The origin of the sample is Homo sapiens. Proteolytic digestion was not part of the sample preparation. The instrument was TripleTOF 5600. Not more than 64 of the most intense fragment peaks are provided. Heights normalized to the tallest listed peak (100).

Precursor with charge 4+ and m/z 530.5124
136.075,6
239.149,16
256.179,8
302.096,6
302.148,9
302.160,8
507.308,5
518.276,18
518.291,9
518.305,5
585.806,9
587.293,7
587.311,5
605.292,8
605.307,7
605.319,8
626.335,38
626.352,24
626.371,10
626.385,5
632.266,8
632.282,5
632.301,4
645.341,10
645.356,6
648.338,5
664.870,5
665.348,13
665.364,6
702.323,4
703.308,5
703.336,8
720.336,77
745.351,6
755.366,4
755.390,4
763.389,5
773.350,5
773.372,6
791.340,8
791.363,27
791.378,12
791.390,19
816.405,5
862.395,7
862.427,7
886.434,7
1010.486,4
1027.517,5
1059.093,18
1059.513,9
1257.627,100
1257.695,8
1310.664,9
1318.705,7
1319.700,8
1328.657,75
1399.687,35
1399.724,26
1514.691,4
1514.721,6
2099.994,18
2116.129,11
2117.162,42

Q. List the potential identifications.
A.
  VRFDSDAASQRMEPRAPW [confident]

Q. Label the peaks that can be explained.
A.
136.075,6 ?
239.149,16 b2-17
256.179,8 b2
302.096,6 ?
302.148,9 y2
302.160,8 ?
507.308,5 ?
518.276,18 b4
518.291,9 ?
518.305,5 ?
585.806,9 y9^2
587.293,7 b5-18
587.311,5 ?
605.292,8 ?
605.307,7 b5
605.319,8 ?
626.335,38 y5
626.352,24 ?
626.371,10 ?
626.385,5 ?
632.266,8 ?
632.282,5 ?
632.301,4 ?
645.341,10 ?
645.356,6 ?
648.338,5 ?
664.870,5 ?
665.348,13 ?
665.364,6 ?
702.323,4 b6-18
703.308,5 b6-17
703.336,8 ?
720.336,77 b6
745.351,6 ?
755.366,4 ?
755.390,4 y6
763.389,5 ?
773.350,5 b7-18
773.372,6 ?
791.340,8 ?
791.363,27 b7
791.378,12 ?
791.390,19 ?
816.405,5 ?
862.395,7 b8
862.427,7 ?
886.434,7 y7
1010.486,4 y17^2
1027.517,5 ?
1059.093,18 ?
1059.513,9 b10-18
1257.627,100 y10
1257.695,8 ?
1310.664,9 y11-18
1318.705,7 ?
1319.700,8 ?
1328.657,75 y11
1399.687,35 y12
1399.724,26 ?
1514.691,4 ?
1514.721,6 y13
2099.994,18 ?
2116.129,11 ?
2117.162,42 ?

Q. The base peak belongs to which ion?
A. For m/z 1257.627, the assignment is y10: the last 10 residues (SQRMEPRAPW), charge 1+.

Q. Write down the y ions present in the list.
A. y2, y5, y6, y7, y9, y10, y11, y12, y13 and y17.